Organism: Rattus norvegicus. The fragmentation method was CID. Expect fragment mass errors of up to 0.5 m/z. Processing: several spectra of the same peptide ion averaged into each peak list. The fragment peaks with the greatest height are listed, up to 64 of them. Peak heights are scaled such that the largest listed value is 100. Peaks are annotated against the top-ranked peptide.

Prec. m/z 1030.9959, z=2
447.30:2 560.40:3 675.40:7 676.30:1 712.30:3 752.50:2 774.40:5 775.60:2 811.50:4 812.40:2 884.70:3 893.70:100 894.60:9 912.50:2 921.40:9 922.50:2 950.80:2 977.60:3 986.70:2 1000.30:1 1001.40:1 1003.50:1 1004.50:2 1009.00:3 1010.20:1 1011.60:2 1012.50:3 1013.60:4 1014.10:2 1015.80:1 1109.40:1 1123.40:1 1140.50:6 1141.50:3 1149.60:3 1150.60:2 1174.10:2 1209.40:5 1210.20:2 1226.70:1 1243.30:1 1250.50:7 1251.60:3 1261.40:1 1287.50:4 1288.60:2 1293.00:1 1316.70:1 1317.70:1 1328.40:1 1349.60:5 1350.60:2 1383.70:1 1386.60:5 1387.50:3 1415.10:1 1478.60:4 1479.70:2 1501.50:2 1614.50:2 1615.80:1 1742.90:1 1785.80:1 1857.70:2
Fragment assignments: 893.70 [y16^2] | 921.40 [y8] | 675.40 [y6] | 1250.50 [y11] | 1140.50 [b10] | 774.40 [y7] | 1386.60 [b12] | 1349.60 [y12] | 811.50 [b7] | 1287.50 [b11] | 1478.60 [y13] | 1251.60 [y11 M+1] | 1149.60 [y10] | 1141.50 [b10 M+1] | 560.40 [y5] | 712.30 [b6] | 1387.50 [b12 M+1] | 1350.60 [y12 M+1] | 922.50 [y8 M+1] | 912.50 [b8] | 1288.60 [b11 M+1] | 1150.60 [y10 M+1] | 1479.70 [y13 M+1] | 775.60 [y7 M+1] | 812.40 [b7 M+1] | 676.30 [y6 M+1]
Proposed sequence: C[Carbamidomethyl]DPPLEVTDLFVDIQDGK
Certainty: firm, 99%
Other possibilities: nothing close
Modified residues: carbamidomethylation on C1 | Elemental formula: C90H141N21O32S | Theoretical neutral mass: 2059.9772 Da | Bond coverage: 9 of 17 | Order taken from the database: C1-D2, P3-L5, D9-L10, I14-K18